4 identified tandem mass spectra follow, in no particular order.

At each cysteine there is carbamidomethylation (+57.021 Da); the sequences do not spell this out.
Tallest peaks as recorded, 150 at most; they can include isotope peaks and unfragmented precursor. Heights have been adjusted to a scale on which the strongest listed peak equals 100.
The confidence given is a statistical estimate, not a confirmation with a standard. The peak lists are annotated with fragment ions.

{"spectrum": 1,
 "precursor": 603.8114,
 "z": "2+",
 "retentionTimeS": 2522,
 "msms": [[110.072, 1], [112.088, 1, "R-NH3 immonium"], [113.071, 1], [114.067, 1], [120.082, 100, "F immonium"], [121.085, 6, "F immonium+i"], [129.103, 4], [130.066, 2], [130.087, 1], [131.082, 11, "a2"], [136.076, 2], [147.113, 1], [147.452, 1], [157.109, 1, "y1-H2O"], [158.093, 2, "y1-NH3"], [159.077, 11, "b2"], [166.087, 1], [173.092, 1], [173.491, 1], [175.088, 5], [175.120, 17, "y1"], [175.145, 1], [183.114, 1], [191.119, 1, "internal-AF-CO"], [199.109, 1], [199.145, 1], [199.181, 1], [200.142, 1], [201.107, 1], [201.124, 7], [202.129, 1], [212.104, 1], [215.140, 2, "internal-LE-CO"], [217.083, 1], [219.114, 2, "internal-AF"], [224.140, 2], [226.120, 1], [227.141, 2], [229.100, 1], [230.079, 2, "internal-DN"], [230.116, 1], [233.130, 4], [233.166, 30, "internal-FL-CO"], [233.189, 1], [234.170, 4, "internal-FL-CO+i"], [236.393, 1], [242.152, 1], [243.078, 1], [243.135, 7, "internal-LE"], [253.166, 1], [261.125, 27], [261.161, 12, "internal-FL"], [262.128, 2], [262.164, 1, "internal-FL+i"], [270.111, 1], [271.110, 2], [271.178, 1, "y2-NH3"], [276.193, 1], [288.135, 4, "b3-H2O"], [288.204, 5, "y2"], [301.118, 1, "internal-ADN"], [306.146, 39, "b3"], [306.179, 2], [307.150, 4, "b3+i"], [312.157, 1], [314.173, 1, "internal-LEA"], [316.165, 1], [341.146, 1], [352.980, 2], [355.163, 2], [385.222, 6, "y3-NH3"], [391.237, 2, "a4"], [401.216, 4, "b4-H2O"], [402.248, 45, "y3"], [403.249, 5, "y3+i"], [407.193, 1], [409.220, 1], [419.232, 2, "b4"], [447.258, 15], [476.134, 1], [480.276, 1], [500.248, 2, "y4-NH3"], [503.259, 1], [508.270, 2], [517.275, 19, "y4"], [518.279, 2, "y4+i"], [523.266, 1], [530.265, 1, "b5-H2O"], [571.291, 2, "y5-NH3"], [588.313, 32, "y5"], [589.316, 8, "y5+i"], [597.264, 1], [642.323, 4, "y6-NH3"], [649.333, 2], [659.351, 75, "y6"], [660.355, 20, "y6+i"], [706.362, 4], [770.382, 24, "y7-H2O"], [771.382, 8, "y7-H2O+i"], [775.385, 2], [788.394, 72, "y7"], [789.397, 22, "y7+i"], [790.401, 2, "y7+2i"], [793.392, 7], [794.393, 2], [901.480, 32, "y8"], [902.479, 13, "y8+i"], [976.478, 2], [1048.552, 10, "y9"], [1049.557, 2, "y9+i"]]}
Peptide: SAFLEAADNLR, probability 99%

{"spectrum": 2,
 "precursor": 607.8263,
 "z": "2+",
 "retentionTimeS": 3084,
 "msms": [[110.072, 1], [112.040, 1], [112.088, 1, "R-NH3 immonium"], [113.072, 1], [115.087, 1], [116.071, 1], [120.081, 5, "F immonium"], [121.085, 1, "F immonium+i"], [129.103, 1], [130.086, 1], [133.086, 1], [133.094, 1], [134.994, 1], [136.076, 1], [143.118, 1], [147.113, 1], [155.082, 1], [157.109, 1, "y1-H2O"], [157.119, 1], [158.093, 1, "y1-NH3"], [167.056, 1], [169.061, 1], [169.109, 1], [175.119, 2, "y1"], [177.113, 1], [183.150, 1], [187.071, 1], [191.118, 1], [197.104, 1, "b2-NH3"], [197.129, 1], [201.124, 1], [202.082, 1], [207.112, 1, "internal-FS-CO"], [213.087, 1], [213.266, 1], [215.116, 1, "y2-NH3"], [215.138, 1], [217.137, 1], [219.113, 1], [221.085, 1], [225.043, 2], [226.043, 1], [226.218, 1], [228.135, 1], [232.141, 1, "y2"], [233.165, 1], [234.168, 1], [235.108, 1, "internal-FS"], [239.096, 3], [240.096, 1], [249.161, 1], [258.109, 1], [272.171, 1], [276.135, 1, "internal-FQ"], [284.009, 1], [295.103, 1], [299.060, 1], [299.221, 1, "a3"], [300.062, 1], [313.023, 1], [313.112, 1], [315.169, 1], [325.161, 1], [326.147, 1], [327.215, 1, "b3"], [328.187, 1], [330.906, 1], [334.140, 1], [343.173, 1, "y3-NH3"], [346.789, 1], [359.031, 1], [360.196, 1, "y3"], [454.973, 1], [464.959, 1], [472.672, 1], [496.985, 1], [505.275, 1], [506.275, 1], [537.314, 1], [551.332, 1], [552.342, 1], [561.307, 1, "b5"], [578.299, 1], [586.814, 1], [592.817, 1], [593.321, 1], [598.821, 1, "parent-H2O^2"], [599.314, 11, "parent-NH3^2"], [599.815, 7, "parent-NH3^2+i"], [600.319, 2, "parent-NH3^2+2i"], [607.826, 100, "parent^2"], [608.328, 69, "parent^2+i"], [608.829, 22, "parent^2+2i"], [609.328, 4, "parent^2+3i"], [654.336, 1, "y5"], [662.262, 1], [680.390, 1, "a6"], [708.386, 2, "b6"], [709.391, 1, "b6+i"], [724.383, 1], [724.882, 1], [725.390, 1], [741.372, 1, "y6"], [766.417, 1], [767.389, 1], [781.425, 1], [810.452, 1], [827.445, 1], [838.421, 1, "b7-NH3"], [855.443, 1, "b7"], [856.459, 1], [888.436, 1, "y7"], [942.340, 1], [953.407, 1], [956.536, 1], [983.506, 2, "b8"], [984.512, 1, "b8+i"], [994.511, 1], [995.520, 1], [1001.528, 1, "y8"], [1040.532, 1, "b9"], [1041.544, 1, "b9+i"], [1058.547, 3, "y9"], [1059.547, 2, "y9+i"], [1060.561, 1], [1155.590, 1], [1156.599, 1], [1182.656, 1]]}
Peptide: RGLFSFFQGR, probability 99%

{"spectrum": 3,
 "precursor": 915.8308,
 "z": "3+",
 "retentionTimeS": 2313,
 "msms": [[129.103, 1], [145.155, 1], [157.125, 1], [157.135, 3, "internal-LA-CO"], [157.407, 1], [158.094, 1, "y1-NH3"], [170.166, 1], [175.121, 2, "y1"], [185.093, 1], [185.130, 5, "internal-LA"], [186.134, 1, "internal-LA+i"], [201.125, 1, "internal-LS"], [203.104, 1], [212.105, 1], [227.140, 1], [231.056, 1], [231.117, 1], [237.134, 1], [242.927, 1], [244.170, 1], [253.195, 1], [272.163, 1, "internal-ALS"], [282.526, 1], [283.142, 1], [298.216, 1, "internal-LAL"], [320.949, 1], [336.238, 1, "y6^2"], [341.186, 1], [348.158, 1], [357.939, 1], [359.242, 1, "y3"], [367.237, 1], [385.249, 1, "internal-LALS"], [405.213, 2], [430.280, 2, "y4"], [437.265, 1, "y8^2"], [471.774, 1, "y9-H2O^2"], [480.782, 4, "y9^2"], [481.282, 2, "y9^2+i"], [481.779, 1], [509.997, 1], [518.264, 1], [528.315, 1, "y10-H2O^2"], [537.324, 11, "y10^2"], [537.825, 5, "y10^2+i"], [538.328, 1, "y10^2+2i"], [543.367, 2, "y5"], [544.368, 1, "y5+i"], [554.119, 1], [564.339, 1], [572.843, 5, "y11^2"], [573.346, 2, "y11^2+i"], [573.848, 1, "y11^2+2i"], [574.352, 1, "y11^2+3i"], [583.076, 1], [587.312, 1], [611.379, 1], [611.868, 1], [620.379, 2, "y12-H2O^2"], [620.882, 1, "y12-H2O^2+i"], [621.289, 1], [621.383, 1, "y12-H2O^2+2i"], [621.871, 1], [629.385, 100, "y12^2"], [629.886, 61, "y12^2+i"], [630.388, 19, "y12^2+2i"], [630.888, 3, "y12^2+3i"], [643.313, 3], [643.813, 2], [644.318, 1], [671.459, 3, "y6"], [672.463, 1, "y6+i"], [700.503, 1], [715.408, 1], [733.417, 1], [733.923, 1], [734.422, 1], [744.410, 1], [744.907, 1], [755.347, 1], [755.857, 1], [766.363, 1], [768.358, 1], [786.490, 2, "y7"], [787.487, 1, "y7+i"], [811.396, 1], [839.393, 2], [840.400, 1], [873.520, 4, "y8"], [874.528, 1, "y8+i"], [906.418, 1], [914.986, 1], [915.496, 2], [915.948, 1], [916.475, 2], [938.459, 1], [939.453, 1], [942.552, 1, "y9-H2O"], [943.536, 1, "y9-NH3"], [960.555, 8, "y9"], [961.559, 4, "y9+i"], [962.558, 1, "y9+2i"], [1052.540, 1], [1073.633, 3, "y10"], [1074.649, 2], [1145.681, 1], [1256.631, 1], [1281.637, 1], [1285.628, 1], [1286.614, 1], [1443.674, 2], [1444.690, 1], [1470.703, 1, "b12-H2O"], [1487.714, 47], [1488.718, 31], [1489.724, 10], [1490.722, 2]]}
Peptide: (+42.01)-SAQLQDFDWQVKLALSSDKIAALR, probability 90%

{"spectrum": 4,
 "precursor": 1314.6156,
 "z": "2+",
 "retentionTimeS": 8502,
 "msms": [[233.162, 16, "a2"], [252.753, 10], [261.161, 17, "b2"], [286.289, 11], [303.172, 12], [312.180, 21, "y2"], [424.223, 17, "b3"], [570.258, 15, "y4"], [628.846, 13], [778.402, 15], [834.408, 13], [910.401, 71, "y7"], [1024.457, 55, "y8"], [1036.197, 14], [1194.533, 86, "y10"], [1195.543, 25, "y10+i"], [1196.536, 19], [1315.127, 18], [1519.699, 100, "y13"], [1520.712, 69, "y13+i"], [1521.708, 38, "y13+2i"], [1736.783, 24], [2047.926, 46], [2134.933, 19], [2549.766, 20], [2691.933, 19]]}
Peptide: FLYASPDVSEPIDGLNPNEEEHR, probability 90%

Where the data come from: Taxonomy: Homo sapiens. The fragments were produced by HCD.